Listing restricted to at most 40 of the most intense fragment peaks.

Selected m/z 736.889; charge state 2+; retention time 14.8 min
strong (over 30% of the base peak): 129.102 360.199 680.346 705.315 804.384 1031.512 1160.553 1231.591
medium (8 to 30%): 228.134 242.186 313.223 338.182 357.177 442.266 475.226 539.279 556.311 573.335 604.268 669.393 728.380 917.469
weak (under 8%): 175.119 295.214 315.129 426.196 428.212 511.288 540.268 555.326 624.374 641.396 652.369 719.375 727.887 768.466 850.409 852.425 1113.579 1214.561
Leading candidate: LKAENIVTEDGQR [99%]
PTMs: none; Theoretical neutral mass: 1471.7631 Da; Intensity explained: 79%; Bond coverage: 11 of 12; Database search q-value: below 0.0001; Species: Akkermansia muciniphila
Assignments:
175.119 y1
360.199 y3
475.226 y4
604.268 y5
705.315 y6
804.384 y7
917.469 y8
1031.512 y9
1160.553 y10
1231.591 y11
680.346 y12 2+
242.186 b2
313.223 b3
442.266 b4
556.311 b5
669.393 b6
768.466 b7
1113.579 b10
1214.561 y11-NH3
295.214 b3-H2O
539.279 b5-NH3
652.369 b6-NH3
641.396 a6
727.887 precursor-H2O 2+
728.380 precursor-NH3 2+
228.134 int NI
315.129 int AEN
357.177 int ENI
428.212 int AENI

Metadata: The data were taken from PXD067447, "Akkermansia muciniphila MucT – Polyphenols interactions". Organism: Akkermansia muciniphila ATCC BAA-835. The sample: strain: MucT (ATCC BAA-835); material: cells; medium: basal medium; treatment: vehicle control; time: 21 h. The proteins had been digested by trypsin. Tandem mass spectra were obtained on Orbitrap Exploris 480 by means of HCD fragmentation.